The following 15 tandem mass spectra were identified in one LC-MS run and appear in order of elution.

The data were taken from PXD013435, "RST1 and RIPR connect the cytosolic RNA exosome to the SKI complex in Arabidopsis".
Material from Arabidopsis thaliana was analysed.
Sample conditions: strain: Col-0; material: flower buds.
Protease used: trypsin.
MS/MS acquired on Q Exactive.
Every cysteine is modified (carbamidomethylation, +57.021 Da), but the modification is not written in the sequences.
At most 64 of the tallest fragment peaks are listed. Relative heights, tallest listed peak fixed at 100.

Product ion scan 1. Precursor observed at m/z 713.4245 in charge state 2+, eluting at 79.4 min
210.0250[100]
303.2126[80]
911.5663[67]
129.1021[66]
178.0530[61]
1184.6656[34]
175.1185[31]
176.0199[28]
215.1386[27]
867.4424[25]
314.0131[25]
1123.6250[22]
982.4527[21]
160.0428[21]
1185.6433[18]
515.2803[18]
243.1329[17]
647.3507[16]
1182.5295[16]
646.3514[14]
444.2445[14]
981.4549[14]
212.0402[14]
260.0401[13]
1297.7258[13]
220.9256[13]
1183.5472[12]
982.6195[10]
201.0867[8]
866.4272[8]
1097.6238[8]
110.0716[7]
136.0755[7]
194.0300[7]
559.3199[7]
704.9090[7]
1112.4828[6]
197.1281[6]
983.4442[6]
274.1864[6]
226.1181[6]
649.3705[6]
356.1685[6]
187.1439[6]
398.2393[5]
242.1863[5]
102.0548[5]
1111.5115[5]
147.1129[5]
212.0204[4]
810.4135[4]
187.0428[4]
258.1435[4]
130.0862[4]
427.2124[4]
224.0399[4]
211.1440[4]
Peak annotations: y2 at 303.2126; y8 at 911.5663; y11 at 1184.6656; y1 at 175.1185; b11 at 1123.6250; b5 at 515.2803; b4 at 444.2445; y12 at 1297.7258; y9 at 982.6195; y10 at 1097.6238; p-NH3^2+ at 704.9090; y12^2+ at 649.3705; b2 at 242.1863; b4-NH3 at 427.2124
Matches: {"KLSDAPLAIVDKR": "almost certain, 99%"}
Matched intensity: 33%

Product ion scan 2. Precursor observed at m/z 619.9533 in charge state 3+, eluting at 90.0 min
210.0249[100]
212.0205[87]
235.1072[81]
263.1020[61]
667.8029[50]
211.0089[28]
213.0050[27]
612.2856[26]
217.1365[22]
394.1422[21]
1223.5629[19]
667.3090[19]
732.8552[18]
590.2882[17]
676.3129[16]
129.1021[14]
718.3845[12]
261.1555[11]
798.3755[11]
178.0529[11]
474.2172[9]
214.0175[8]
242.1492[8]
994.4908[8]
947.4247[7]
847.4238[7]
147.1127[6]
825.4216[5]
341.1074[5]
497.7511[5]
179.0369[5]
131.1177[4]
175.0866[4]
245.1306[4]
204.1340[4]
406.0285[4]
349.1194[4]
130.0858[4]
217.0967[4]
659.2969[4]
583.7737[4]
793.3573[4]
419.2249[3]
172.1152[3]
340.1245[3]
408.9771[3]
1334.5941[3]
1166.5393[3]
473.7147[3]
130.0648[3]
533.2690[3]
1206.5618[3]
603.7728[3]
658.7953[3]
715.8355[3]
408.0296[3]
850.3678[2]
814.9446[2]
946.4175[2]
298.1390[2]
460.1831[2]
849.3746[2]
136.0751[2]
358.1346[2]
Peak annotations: a2 at 235.1072; b2 at 263.1020; y14-NH3^2+ at 667.8029; y13^2+ at 612.2856; MI-CO internal at 217.1365; b3 at 394.1422; y13 at 1223.5629; y14-H2O^2+ at 667.3090; y15^2+ at 732.8552; y7 at 590.2882; y14^2+ at 676.3129; y1-H2O at 129.1021; y8 at 718.3845; y3 at 261.1555; y16^2+ at 798.3755; IQ internal at 242.1492; y10 at 994.4908; y9 at 847.4238; y1 at 147.1127; y10^2+ at 497.7511; MI internal at 245.1306; y2 at 204.1340; y1-NH3 at 130.0858; y12^2+ at 583.7737; y5 at 419.2249; y14-NH3 at 1334.5941; y12 at 1166.5393; y6 at 533.2690; y13-NH3^2+ at 603.7728; QGGD internal at 358.1346
Matches: {"DFMIQGGDFEKGNGTGGK": "almost certain, 99%"}
Matched intensity: 56% | Species: Arabidopsis thaliana

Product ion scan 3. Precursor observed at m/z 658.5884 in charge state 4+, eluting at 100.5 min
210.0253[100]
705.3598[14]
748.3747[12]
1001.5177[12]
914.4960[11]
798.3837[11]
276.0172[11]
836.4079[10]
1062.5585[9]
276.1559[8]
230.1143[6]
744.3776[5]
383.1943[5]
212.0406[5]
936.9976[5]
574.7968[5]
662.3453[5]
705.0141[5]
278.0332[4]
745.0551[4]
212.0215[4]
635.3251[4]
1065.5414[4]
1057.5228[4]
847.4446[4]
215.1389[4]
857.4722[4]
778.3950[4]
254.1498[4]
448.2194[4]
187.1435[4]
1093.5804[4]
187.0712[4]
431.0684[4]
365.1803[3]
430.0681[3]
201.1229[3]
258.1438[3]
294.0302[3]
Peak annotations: b19^3+ at 705.3598; y17^2+ at 1001.5177; y8 at 914.4960; y2 at 276.1559; y19^3+ at 744.3776; b4-H2O at 383.1943; y16^2+ at 936.9976; y18^2+ at 1065.5414; b19^2+ at 1057.5228; y7 at 857.4722; y6^3+ at 254.1498; b2 at 187.0712; y2-H2O at 258.1438
Matches: {"EGLTTQEGEDRIQIFGPNKLEEK": "highly likely, 90%"}
Matched intensity: 26%

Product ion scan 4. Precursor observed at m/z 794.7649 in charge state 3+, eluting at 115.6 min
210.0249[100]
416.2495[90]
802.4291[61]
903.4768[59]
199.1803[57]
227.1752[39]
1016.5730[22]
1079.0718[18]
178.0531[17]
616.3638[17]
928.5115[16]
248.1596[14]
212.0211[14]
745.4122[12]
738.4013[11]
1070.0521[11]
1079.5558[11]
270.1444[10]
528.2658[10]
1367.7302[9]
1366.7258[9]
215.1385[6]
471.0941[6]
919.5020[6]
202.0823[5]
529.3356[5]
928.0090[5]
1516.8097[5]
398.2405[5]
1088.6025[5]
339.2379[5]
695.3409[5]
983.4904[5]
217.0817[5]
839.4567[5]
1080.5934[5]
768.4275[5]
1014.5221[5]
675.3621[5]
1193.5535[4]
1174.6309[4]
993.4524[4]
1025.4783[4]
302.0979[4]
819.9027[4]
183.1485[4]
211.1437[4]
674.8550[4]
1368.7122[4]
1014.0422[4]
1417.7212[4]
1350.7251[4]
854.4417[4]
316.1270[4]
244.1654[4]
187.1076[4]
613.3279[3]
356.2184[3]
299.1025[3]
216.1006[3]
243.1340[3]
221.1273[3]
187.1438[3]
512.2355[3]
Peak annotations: y4 at 416.2495; y8 at 802.4291; y9 at 903.4768; a2 at 199.1803; b2 at 227.1752; y10 at 1016.5730; y6 at 616.3638; y2 at 248.1596; y7 at 745.4122; b7 at 738.4013; y21-NH3^2+ at 1070.0521; PAT internal at 270.1444; b5 at 528.2658; b13 isotope at 1367.7302; b13 at 1366.7258; LT internal at 215.1385; y18-NH3^2+ at 919.5020; y5 at 529.3356; y18^2+ at 928.0090; y15 at 1516.8097; y4-H2O at 398.2405; PLK internal at 339.2379; ES internal at 217.0817; b10 at 1080.5934; b13-NH3^2+ at 675.3621; y12 at 1174.6309; EGD internal at 302.0979; PL-CO internal at 183.1485; PL internal at 211.1437; b13-H2O^2+ at 674.8550; y20^2+ at 1014.0422; y14 at 1417.7212; b3 at 356.2184; LE internal at 243.1340; LT-CO internal at 187.1438
Matches: {"LLEGDPLKVDQSALTGESLPATK": "almost certain, 99%"}
Matched intensity: 66%

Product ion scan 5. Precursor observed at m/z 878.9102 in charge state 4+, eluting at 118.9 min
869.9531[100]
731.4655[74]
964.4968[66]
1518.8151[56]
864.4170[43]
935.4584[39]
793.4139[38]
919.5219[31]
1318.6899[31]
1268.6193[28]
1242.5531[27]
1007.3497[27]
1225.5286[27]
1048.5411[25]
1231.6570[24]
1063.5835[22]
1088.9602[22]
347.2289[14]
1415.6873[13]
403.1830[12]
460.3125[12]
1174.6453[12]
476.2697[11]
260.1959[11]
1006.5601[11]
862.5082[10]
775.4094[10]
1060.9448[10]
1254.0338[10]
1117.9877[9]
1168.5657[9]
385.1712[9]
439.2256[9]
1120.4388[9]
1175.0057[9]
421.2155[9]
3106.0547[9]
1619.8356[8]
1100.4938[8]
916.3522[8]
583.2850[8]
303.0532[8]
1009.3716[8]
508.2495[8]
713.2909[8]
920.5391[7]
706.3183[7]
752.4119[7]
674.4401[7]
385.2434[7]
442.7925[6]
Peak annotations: y7 at 731.4655; y9 at 919.5219; b8 at 1007.3497; y11 at 1063.5835; b18^2+ at 1088.9602; y3 at 347.2289; y4 at 460.3125; y10 at 1006.5601; y8 at 862.5082; b9 at 1120.4388; y6 at 674.4401; GTLL internal at 385.2434
Matches: {"KEAENCDCLQGFQVCHSLGGGTGSGMGTLLISK via the M+1 peak": "highly likely, 90%"}
Matched intensity: 25%
Likely also present: HTSLSGPIPDYISELK (2+, m/z 878.96): y2 at 260.1959; y4 at 476.2697; b6 at 583.2850; b8 at 793.4139; y8 at 964.4968; b11 at 1168.5657; y11 at 1231.6570; y12 at 1318.6899

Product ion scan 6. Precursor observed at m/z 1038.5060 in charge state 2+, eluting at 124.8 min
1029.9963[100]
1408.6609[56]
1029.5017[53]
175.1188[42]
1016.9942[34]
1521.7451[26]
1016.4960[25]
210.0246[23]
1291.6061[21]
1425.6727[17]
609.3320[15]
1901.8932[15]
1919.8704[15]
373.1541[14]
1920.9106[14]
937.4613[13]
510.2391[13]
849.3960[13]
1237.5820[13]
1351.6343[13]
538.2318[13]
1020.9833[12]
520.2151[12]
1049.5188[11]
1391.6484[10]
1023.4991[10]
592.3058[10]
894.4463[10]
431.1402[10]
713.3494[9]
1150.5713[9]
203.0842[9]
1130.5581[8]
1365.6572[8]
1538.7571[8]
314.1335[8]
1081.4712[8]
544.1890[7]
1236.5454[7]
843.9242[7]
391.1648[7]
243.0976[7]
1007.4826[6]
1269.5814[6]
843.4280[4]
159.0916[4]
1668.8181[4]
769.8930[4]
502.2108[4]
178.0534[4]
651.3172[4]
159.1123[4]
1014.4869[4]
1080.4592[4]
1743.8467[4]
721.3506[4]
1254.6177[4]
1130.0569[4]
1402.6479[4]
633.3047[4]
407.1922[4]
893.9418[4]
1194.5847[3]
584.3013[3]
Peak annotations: p-NH3^2+ at 1029.9963; y12-NH3 at 1408.6609; p-H2O^2+ at 1029.5017; y1 at 175.1188; y13-NH3 at 1521.7451; y12 at 1425.6727; y4 at 609.3320; b17 at 1901.8932; b4-H2O at 373.1541; y16^2+ at 937.4613; a5 at 510.2391; y6-NH3 at 849.3960; y10-NH3 at 1237.5820; y11-NH3 at 1351.6343; b5 at 538.2318; b5-H2O at 520.2151; y8-NH3 at 1049.5188; y4-NH3 at 592.3058; y12^2+ at 713.3494; y9-NH3 at 1150.5713; b2 at 203.0842; y13 at 1538.7571; y14^2+ isotope at 843.9242; b4 at 391.1648; y14^2+ at 843.4280; y14-NH3 at 1668.8181; y13^2+ at 769.8930; b6 at 651.3172; b11-NH3 at 1080.4592; y5-NH3 at 721.3506; y10 at 1254.6177; b6-H2O at 633.3047; ASTF internal at 407.1922; y15^2+ at 893.9418; y9^2+ at 584.3013
Matches: {"MASTFIGNSTSIQEMFRR": "almost certain, 99%"}
Matched intensity: 66%

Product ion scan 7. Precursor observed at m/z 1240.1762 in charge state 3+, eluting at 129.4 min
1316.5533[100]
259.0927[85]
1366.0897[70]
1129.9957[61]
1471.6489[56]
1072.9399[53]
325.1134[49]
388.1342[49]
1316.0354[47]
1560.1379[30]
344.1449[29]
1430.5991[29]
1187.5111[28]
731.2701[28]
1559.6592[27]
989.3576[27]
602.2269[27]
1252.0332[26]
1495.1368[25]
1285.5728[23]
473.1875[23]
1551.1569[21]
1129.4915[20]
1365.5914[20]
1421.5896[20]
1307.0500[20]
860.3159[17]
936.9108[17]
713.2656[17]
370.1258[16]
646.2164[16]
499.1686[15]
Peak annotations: y15 at 1471.6489; y22^2+ at 1072.9399; EEE internal at 388.1342; y26^2+ at 1316.0354; b3 at 344.1449; b6 at 731.2701; b8 at 989.3576; b5 at 602.2269; y13 at 1285.5728; b4 at 473.1875; y23^2+ at 1129.4915; y27^2+ at 1365.5914; y28-NH3^2+ at 1421.5896; y26-H2O^2+ at 1307.0500; b7 at 860.3159; b6-H2O at 713.2656; EEE-H2O internal at 370.1258
Matches: {"DVEEEEEEVEEDLGTDVEGDGEGSSGSGSGYENKR": "highly likely, 90%"}
Matched intensity: 45%

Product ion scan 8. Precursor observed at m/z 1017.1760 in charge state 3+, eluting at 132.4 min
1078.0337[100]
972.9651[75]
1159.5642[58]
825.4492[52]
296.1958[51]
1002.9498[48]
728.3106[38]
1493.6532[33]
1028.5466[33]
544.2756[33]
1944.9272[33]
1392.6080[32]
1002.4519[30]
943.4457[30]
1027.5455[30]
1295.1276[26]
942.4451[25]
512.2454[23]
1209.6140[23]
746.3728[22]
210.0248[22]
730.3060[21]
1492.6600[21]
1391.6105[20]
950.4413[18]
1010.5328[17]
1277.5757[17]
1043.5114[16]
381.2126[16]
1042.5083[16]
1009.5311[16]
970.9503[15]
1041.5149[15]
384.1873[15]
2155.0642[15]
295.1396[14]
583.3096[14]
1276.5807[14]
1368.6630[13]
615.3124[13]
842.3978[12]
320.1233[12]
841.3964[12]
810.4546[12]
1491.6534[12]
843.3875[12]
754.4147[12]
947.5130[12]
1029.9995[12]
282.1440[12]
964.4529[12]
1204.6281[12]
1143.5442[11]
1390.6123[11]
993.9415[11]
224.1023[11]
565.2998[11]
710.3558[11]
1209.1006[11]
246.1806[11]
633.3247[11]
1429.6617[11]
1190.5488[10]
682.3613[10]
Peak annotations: y17^2+ at 1078.0337; y15^2+ at 972.9651; y18^2+ at 1159.5642; b3-H2O at 296.1958; y15 at 1944.9272; y21^2+ at 1295.1276; y17 at 2155.0642; y22^2+ at 1368.6630; b6-H2O at 615.3124; FGD internal at 320.1233; y6 at 810.4546; y7 at 947.5130; y15-NH3^2+ at 964.4529; y9 at 1204.6281; y19^2+ at 1209.1006; b6 at 633.3247; y5 at 682.3613
Matches: {"VTLFGDVYPLPEEQQEWAHKQYMLK": "highly likely, 90%"}
Matched intensity: 34%

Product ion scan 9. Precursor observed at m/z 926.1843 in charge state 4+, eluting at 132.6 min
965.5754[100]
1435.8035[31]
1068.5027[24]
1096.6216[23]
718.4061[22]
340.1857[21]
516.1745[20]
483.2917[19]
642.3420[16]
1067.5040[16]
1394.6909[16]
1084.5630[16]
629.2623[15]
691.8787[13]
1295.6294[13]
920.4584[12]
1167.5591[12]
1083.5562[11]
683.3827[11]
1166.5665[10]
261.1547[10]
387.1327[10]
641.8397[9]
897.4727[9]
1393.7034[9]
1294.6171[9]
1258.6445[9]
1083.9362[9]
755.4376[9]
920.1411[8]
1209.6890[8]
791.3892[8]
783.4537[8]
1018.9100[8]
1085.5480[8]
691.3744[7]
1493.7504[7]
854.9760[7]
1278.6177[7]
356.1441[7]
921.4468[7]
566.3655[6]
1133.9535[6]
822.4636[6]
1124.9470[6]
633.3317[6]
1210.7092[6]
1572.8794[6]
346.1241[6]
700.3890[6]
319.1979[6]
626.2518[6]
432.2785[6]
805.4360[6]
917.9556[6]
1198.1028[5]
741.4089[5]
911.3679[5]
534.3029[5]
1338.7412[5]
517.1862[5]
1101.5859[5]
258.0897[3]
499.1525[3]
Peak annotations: y9 at 965.5754; y13 at 1435.8035; y10 at 1096.6216; y13^2+ at 718.4061; PEL internal at 340.1857; b4 at 516.1745; y9^2+ at 483.2917; b5 at 629.2623; b3 at 387.1327; y23^2+ at 1294.6171; y7 at 755.4376; y11 at 1209.6890; b19^2+ at 1018.9100; PEE internal at 356.1441; b21^2+ at 1133.9535; b21-H2O^2+ at 1124.9470; TDE internal at 346.1241; y3 at 319.1979; b12^2+ at 626.2518; y4 at 432.2785; b9-H2O at 911.3679; PLSHV internal at 534.3029; y12 at 1338.7412; b2 at 258.0897
Matches: {"CPEEIGAGDQGHMFGYATDETPELMPLSHVLATK": "highly likely, 90%"}
Matched intensity: 50% | Species: Arabidopsis thaliana
Likely also present: RGQVLEVDGEKAVVQVFEGTSGIDNK (3+, m/z 925.49): y2 at 261.1547; b6 at 683.3827; y8 at 791.3892; b8 at 897.4727; y10 at 1067.5040; y11 at 1166.5665

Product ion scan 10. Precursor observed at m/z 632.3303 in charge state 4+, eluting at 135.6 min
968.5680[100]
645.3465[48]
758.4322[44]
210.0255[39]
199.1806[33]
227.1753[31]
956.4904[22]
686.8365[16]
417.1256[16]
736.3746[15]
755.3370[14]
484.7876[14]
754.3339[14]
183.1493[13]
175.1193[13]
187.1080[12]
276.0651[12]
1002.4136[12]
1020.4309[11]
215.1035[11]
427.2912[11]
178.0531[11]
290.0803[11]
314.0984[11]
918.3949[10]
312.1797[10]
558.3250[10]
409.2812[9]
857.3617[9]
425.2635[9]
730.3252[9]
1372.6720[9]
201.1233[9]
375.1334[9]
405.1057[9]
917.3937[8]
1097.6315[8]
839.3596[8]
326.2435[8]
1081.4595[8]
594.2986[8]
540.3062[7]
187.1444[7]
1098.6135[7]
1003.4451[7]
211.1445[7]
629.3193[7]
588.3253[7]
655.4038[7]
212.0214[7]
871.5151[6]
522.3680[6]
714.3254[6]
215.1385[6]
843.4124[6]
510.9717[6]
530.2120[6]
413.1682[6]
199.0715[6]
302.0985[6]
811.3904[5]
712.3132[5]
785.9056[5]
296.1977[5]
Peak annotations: y8 at 968.5680; y5 at 645.3465; y6 at 758.4322; a2 at 199.1806; b2 at 227.1753; b9 at 956.4904; y11^2+ at 686.8365; DGED internal at 417.1256; y12^2+ at 736.3746; y8^2+ at 484.7876; PI-CO internal at 183.1493; y1 at 175.1193; DV-CO internal at 187.1080; DC internal at 276.0651; DV internal at 215.1035; b4 at 427.2912; CE internal at 290.0803; y2 at 312.1797; b4-H2O at 409.2812; y3 at 425.2635; y11 at 1372.6720; VT internal at 201.1233; VDC internal at 375.1334; DCE internal at 405.1057; b3 at 326.2435; y9-H2O^2+ at 540.3062; TL-CO internal at 187.1444; PI internal at 211.1445; y10^2+ at 629.3193; y4 at 588.3253; b6 at 655.4038; y7 at 871.5151; b5-H2O at 522.3680; TL internal at 215.1385; y14^2+ at 843.4124; DGE internal at 302.0985; y13^2+ at 785.9056
Matches: {"LIVTLDGEDVVDCEPILGYLHR": "almost certain, 99%"}
Matched intensity: 69% | Species: Arabidopsis thaliana

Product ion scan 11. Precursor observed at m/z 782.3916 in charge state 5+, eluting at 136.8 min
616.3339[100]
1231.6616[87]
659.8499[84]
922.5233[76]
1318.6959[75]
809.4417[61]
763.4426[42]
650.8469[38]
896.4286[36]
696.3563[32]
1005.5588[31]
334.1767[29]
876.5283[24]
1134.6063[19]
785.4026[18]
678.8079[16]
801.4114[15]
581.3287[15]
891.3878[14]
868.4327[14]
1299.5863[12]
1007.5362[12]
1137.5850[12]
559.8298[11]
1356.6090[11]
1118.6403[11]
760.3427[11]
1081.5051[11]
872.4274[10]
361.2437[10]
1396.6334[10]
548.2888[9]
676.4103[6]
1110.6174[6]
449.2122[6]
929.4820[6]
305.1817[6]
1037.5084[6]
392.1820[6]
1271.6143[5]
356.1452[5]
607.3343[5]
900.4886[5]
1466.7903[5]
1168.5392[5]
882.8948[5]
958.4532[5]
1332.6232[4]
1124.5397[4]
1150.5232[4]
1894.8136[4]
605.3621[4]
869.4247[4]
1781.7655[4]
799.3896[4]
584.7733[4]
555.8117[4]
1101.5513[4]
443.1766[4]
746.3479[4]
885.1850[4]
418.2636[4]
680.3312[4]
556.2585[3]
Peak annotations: y8 at 922.5233; y7 at 809.4417; b8 at 896.4286; y6 at 696.3563; b13^2+ at 678.8079; y5 at 581.3287; b16^2+ at 891.3878; a8 at 868.4327; b12 at 1299.5863; y18^2+ at 1007.5362; y10^2+ at 559.8298; b13 at 1356.6090; y10 at 1118.6403; b14^2+ at 760.3427; b10 at 1081.5051; PVDH internal at 449.2122; y3 at 305.1817; LDY internal at 392.1820; y13 at 1466.7903; b11 at 1168.5392; b11-H2O at 1150.5232; b16 at 1781.7655; b11^2+ at 584.7733; y4 at 418.2636
Matches: {"VLACDLHSGQSMGYFDIPVDHVYGQPVILDYLASK": "highly likely, 90%"}
Matched intensity: 35%

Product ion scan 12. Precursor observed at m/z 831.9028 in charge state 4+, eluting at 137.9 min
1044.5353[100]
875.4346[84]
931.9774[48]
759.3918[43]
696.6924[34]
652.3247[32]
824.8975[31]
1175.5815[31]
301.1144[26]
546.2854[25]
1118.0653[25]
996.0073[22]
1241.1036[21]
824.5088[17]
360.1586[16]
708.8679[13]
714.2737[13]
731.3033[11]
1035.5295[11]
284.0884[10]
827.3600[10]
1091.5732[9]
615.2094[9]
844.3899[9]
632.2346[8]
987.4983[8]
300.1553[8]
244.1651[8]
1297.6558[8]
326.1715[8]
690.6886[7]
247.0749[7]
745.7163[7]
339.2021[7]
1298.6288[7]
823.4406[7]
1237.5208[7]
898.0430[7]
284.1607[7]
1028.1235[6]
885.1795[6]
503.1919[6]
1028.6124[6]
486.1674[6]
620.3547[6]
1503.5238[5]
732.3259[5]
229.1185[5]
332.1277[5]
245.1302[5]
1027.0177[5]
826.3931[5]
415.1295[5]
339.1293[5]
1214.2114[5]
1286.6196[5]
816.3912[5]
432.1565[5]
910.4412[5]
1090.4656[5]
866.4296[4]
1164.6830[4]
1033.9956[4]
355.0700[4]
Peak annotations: y18^2+ at 1044.5353; y15^2+ at 875.4346; y16^2+ at 931.9774; y13^2+ at 759.3918; y18^3+ at 696.6924; y11^2+ at 652.3247; y20^2+ at 1175.5815; b3 at 301.1144; y9^2+ at 546.2854; y19^2+ at 1118.0653; y17^2+ at 996.0073; y21^2+ at 1241.1036; LMD internal at 360.1586; y12^2+ at 708.8679; b7-NH3 at 714.2737; b7 at 731.3033; y18-H2O^2+ at 1035.5295; b3-NH3 at 284.0884; b8-NH3 at 827.3600; y9 at 1091.5732; b6-NH3 at 615.2094; b8 at 844.3899; b6 at 632.2346; y17-NH3^2+ at 987.4983; AEV internal at 300.1553; y22^2+ at 1297.6558; LPD internal at 326.1715; MD internal at 247.0749; y19^3+ at 745.7163; PQL internal at 339.2021; b11 at 1237.5208; b5 at 503.1919; b5-NH3 at 486.1674; y5 at 620.3547; EV internal at 229.1185; EMA internal at 332.1277; LM internal at 245.1302; b4-NH3 at 415.1295; y11-NH3 at 1286.6196; y14-NH3^2+ at 816.3912; b4 at 432.1565; b10 at 1090.4656; y15-H2O^2+ at 866.4296
Matches: {"GNEMAEVLMDFPQLTMTLPDGREESVMKR": "almost certain, 99%"}
Matched intensity: 82%

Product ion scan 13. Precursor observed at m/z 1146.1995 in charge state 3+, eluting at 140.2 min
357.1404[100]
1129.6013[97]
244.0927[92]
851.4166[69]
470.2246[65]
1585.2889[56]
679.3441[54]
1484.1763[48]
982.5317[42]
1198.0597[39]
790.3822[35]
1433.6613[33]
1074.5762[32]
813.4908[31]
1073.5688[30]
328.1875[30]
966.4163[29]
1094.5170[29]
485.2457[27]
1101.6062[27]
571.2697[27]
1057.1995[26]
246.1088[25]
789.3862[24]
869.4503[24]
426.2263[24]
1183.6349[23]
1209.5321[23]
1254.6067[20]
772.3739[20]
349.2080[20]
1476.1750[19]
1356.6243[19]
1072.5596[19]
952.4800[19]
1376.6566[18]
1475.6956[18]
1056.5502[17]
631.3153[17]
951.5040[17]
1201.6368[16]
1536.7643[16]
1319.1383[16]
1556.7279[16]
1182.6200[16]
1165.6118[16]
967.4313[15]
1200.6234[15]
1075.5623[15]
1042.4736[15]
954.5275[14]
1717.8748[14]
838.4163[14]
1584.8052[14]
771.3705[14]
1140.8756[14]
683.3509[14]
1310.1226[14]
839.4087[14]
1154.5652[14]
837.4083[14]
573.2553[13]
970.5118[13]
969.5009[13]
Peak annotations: b3 at 357.1404; b4 at 470.2246; y6 at 679.3441; y26^2+ at 1484.1763; y21^2+ at 1198.0597; y25^2+ at 1433.6613; y9 at 966.4163; y10 at 1094.5170; b5 at 571.2697; y11 at 1209.5321; y22^2+ at 1254.6067; y3 at 349.2080; y12 at 1356.6243; y26-NH3^2+ at 1475.6956; y14 at 1556.7279; b9 at 1042.4736; y23-NH3^2+ at 1310.1226; y20^2+ at 1154.5652
Matches: {"(ac)-ADQLTDDQISEFKEAFSLFDKDGDGCITTK": "highly likely, 90%"}
Matched intensity: 34%

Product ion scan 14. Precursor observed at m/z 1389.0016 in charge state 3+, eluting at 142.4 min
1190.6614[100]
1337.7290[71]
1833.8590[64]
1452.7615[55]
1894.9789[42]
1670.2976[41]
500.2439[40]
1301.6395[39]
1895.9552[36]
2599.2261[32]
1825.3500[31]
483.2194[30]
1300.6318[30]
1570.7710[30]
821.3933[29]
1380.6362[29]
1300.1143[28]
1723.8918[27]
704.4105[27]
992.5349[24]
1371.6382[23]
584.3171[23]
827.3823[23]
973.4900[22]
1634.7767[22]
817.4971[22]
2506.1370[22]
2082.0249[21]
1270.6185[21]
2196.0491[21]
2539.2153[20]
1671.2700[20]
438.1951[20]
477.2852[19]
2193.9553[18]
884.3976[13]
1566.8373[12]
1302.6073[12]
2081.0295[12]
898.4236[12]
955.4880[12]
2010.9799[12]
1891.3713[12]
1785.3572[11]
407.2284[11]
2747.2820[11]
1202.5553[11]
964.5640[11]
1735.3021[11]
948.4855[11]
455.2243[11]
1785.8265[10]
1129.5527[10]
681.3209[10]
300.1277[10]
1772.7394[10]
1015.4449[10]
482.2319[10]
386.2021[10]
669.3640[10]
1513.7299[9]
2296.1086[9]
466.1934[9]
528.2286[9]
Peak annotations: y10 at 1190.6614; y11 at 1337.7290; y12 at 1452.7615; y17 at 1894.9789; b5 at 500.2439; b5-NH3 at 483.2194; y15 at 1723.8918; y6 at 704.4105; b8 at 827.3823; y7 at 817.4971; y19 isotope at 2082.0249; y20 at 2196.0491; y4 at 477.2852; y19 at 2081.0295; b9 at 898.4236; y8 at 964.5640; b7-NH3 at 681.3209; GQN internal at 300.1277; b5-H2O at 482.2319; b4 at 386.2021; y11^2+ at 669.3640; PTEAE internal at 528.2286
Matches: {"SLGQNPTEAELQDMINEVDADGNGTIDFPEFLNLMAKK": "highly likely, 90%"}
Matched intensity: 41%

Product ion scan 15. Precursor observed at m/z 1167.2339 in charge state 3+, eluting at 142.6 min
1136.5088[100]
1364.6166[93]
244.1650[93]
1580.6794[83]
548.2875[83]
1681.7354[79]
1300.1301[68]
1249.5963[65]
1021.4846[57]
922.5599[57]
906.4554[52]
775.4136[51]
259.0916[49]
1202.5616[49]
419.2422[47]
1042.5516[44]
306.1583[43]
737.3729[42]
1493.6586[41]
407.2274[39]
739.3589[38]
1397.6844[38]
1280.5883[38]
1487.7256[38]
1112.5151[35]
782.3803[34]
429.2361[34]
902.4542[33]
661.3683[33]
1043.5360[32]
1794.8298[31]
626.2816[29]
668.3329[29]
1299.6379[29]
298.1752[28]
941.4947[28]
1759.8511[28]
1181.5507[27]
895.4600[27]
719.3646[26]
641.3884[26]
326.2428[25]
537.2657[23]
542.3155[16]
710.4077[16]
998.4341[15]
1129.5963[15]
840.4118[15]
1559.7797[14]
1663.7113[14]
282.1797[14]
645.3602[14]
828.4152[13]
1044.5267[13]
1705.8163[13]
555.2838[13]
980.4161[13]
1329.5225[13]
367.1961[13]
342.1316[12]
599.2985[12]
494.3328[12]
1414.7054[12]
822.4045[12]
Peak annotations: y9 at 1136.5088; y11 at 1364.6166; y13 at 1580.6794; y4 at 548.2875; y14 at 1681.7354; y10 at 1249.5963; y8 at 1021.4846; b9 at 922.5599; y7 at 906.4554; y6 at 775.4136; y3 at 419.2422; y2 at 306.1583; y12 at 1493.6586; LVDT internal at 429.2361; y5 at 661.3683; y15 at 1794.8298; b6 at 641.3884; b3 at 326.2428; y14-H2O at 1663.7113; PLA internal at 282.1797
Matches: {"LVLVDTPLAPYFSECLTSEDLDDMNIEIMR": "almost certain, 99%"}
Matched intensity: 46%